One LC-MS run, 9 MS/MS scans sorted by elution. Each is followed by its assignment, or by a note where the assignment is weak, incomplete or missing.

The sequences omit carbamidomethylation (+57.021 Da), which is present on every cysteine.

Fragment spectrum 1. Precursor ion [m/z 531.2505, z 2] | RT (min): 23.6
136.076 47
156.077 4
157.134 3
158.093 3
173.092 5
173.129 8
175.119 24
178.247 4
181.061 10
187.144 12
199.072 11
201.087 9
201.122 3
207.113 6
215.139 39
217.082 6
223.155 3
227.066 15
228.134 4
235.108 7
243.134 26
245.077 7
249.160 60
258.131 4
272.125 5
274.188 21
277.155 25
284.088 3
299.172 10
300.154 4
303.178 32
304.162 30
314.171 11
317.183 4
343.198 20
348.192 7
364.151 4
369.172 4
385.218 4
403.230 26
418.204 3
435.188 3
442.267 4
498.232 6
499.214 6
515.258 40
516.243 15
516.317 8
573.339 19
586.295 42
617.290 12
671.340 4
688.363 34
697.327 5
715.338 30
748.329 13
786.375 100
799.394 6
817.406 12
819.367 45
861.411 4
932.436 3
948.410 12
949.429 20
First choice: IEAMTPDER (99%)
Monoisotopic mass: 1060.4859 Da | Error: +0.5 ppm | Matched intensity: 25% | Bonds covered: 7 of 8 | Protein's organism: Moorella thermoacetica
Fragment ions: 175.12 (y1 +R), 304.16 (y2 +E), 516.24 (y4 +PD), 617.29 (y5 +T), 748.33 (y6 +M), 819.37 (y7 +A), 948.41 (y8 +E), 243.13 (b2 +IE), 314.17 (b3 +A), 158.09 (y1-NH3), 498.23 (y4-H2O), 499.21 (y4-NH3), 215.14 (a2)
Probable second peptide in the scan: EDEDGIEVR (2+), giving 245.08 (b2), 274.19 (y2), 403.23 (y3), 516.32 (y4), 573.34 (y5), 688.36 (y6), 817.41 (y7), 932.44 (y8)

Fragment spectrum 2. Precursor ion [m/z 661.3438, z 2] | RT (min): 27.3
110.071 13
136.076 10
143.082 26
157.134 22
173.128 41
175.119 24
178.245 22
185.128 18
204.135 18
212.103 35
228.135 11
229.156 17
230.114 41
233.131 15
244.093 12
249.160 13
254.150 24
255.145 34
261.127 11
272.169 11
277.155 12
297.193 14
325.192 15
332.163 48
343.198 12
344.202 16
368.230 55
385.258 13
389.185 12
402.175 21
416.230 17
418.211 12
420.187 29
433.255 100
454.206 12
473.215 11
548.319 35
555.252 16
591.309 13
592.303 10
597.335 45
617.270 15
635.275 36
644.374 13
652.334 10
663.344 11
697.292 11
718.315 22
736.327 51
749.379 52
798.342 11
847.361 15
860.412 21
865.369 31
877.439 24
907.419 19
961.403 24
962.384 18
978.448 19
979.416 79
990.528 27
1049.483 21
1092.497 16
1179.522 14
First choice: AIM(ox)LQGTSSNVGK (99%)
Monoisotopic mass: 1320.6708 Da | Error: +1.7 ppm | Matched intensity: 17% | Bonds covered: 6 of 12
Fragment ions: 204.14 (y2 +GK), 591.31 (y6), 749.38 (y8 +GT), 877.44 (y9 +Q), 990.53 (y10 +L), 185.13 (b2 +AI), 332.16 (b3 +M(ox)), 860.41 (y9-NH3), 157.13 (a2), 652.33 (precursor-H2O²⁺)
Probable second peptide in the scan: AASLNETGSAHTY (2+), giving 143.08 (b2), 230.11 (b3), 343.20 (b4), 420.19 (y3), 635.28 (y6), 736.33 (y7), 865.37 (y8), 979.42 (y9), 1092.50 (y10), 1179.52 (y11)

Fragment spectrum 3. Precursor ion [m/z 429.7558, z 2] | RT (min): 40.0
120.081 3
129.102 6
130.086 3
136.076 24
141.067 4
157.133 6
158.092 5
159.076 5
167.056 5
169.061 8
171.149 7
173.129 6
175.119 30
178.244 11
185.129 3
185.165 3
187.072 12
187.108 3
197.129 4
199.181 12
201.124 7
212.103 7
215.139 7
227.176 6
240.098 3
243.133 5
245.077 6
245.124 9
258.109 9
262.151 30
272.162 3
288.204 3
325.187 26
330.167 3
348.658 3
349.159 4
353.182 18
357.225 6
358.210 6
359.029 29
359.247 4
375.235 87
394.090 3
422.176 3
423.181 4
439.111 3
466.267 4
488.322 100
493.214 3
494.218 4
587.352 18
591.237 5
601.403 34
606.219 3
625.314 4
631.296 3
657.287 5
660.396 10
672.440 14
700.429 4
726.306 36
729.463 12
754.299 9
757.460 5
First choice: EGALLLSR (99%)
Monoisotopic mass: 857.4971 Da | Error: -0.0 ppm | Matched intensity: 59% | Bonds covered: 7 of 7
Fragment ions: 175.12 (y1 +R), 262.15 (y2 +S), 375.24 (y3 +L), 488.32 (y4 +L), 601.40 (y5 +L), 672.44 (y6 +A), 729.46 (y7 +G), 187.07 (b2 +EG), 258.11 (b3 +A), 158.09 (y1-NH3), 245.12 (y2-NH3), 357.23 (y3-H2O), 358.21 (y3-NH3), 169.06 (b2-H2O), 240.10 (b3-H2O), 353.18 (b4-H2O), 466.27 (b5-H2O), 159.08 (a2), 157.13 (internal-AL-CO), 173.13 (internal-LS-CO), 185.13 (internal-AL), 199.18 (internal-LL-CO), 201.12 (internal-LS), 227.18 (internal-LL)

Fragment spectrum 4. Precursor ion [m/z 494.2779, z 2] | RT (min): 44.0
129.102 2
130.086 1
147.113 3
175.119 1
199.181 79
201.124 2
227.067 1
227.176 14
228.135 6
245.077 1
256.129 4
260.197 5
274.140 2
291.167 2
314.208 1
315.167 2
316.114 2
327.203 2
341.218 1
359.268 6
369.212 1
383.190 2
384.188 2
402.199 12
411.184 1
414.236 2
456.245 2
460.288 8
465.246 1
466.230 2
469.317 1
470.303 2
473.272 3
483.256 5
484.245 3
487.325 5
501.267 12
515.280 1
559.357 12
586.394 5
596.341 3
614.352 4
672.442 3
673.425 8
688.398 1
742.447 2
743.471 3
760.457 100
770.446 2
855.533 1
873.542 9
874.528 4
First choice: EDALVTIAR (90%)
Monoisotopic mass: 986.5397 Da | Error: +1.6 ppm | Matched intensity: 9% | Bonds covered: 5 of 8
Fragment ions: 175.12 (y1 +R), 460.29 (y4 +TIA), 559.36 (y5 +V), 672.44 (y6 +L), 743.47 (y7 +A), 245.08 (b2 +ED), 316.11 (b3 +A), 227.07 (b2-H2O), 411.18 (b4-H2O)
Probable second peptide in the scan: LISSVQVLK (2+), giving 147.11 (y1), 227.18 (b2), 260.20 (y2), 314.21 (b3), 359.27 (y3), 487.33 (y4), 586.39 (y5), 673.43 (y6), 760.46 (y7), 873.54 (y8)

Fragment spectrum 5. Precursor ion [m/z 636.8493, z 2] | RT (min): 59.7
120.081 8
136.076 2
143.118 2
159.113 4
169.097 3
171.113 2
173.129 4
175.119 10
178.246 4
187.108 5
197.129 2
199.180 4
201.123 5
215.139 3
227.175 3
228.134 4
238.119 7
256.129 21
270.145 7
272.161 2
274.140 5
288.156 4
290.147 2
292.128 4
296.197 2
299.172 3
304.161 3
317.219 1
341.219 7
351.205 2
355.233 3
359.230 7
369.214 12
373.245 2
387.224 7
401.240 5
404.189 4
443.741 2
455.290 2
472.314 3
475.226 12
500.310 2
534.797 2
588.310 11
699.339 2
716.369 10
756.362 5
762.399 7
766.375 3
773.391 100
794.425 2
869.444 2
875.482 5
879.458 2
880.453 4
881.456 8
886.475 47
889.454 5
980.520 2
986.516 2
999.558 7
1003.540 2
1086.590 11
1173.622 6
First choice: VSSLIGQIANDR (99%)
Monoisotopic mass: 1271.6834 Da | Error: +0.5 ppm | Matched intensity: 78% | Bonds covered: 11 of 11
Fragment ions: 175.12 (y1 +R), 290.15 (y2 +D), 404.19 (y3 +N), 475.23 (y4 +A), 588.31 (y5 +I), 716.37 (y6 +Q), 773.39 (y7 +G), 886.48 (y8 +I), 443.74 (y8²⁺), 999.56 (y9 +L), 1086.59 (y10 +S), 1173.62 (y11 +S), 187.11 (b2 +VS), 274.14 (b3 +S), 387.22 (b4 +L), 500.31 (b5 +I), 699.34 (y6-NH3), 756.36 (y7-NH3), 869.44 (y8-NH3), 534.80 (y10-H2O²⁺), 169.10 (b2-H2O), 256.13 (b3-H2O), 369.21 (b4-H2O), 159.11 (a2), 359.23 (a4), 472.31 (a5), 143.12 (internal-IG-CO), 171.11 (internal-IG), 173.13 (internal-SL-CO), 199.18 (internal-LI-CO), 201.12 (internal-SL), 227.18 (internal-LI), 270.15 (internal-SSL-H2O), 288.16 (internal-SSL), 299.17 (internal-IGQ), 401.24 (internal-SSLI)

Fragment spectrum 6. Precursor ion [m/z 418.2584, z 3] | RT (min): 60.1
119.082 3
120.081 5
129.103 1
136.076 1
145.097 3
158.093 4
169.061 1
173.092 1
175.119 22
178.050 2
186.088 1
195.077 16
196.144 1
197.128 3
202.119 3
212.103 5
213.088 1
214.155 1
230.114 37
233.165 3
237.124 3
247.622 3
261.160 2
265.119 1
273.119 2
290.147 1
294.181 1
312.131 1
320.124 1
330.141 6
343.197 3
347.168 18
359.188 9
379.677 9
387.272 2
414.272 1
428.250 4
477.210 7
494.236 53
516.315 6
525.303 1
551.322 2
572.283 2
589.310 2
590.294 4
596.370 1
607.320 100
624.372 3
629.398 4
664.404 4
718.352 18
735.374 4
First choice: KEGLPVIEVLR (90%)
Monoisotopic mass: 1251.7551 Da | Error: -1.4 ppm | Matched intensity: 12% | Bonds covered: 6 of 10
Fragment ions: 175.12 (y1 +R), 387.27 (y3 +VL), 516.32 (y4 +E), 629.40 (y5 +I), 428.25 (b4), 525.30 (b5 +P), 624.37 (b6 +V), 158.09 (y1-NH3)

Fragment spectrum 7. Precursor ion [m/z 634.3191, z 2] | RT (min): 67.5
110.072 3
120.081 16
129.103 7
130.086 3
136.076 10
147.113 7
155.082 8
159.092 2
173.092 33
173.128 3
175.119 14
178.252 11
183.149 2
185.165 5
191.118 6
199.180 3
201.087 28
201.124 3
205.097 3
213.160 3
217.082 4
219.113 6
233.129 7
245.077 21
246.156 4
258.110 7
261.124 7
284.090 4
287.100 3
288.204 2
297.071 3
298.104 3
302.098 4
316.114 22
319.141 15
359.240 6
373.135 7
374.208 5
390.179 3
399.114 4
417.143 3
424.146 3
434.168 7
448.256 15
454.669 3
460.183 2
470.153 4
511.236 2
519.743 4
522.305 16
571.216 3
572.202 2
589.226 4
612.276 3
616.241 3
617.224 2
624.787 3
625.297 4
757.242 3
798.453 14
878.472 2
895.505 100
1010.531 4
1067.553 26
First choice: AEGDPYLYLAR (99%)
Monoisotopic mass: 1266.6245 Da | Error: -0.6 ppm | Matched intensity: 58% | Bonds covered: 8 of 10
Fragment ions: 175.12 (y1 +R), 246.16 (y2 +A), 359.24 (y3 +L), 522.31 (y4 +Y), 798.45 (y6 +YL), 895.51 (y7 +P), 448.26 (y7²⁺), 1010.53 (y8 +D), 1067.55 (y9 +G), 201.09 (b2 +AE), 258.11 (b3 +G), 373.14 (b4 +D), 878.47 (y7-NH3), 173.09 (a2), 233.13 (internal-PY-CO), 261.12 (internal-PY), 284.09 (internal-EGD-H2O), 302.10 (internal-EGD), 374.21 (internal-PYL), 136.08 (Imm-Y)

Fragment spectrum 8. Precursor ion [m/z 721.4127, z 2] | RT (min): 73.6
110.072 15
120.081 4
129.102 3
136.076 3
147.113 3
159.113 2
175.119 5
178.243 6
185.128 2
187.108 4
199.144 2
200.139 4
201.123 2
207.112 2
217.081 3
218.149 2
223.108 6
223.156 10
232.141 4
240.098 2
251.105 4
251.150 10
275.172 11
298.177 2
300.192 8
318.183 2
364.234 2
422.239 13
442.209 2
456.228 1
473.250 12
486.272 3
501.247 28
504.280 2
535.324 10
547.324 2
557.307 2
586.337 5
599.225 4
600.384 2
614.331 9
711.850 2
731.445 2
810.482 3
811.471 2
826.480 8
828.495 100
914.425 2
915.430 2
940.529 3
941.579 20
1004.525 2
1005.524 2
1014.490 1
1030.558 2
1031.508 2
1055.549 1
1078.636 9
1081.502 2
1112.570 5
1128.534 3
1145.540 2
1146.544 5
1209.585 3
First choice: SYLHIPSIITAAR (99%)
Monoisotopic mass: 1440.8089 Da | Error: +1.4 ppm | Matched intensity: 63% | Bonds covered: 6 of 12
Fragment ions: 175.12 (y1 +R), 731.45 (y7), 828.50 (y8 +P), 941.58 (y9 +I), 1078.64 (y10 +H), 251.11 (b2 +SY), 501.25 (b4 +LH), 614.33 (b5 +I), 810.48 (y8-H2O), 811.47 (y8-NH3), 223.11 (a2), 473.25 (a4), 586.34 (a5), 201.12 (internal-SI), 223.16 (internal-LH-CO), 251.15 (internal-LH), 298.18 (internal-IPS), 364.23 (internal-LHI), 110.07 (Imm-H), 136.08 (Imm-Y)

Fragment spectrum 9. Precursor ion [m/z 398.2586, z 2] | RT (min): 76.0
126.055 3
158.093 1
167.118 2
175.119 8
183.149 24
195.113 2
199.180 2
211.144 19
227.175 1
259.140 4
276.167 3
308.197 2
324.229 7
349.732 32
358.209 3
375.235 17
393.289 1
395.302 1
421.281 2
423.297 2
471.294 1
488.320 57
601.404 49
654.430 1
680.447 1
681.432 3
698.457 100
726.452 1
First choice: PVLLPTR (60%); else VPLLPTR (15%)
Fragment ions, taking the likeliest candidate: 175.12 (y1 +R), 276.17 (y2 +T), 698.46 (y6), 349.73 (y6²⁺), 423.30 (b4), 158.09 (y1-NH3), 259.14 (y2-NH3), 680.45 (y6-H2O), 681.43 (y6-NH3), 395.30 (a4), 183.15 (internal-LP-CO), 199.18 (internal-LL-CO), 211.14 (internal-LP), 227.18 (internal-LL), 324.23 (internal-LLP)

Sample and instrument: The biological source of the sample is Moorella thermoacetica ATCC 39073. The digesting enzyme was trypsin. The mass spectrometer used was Orbitrap Fusion Lumos, with HCD as the fragmentation method.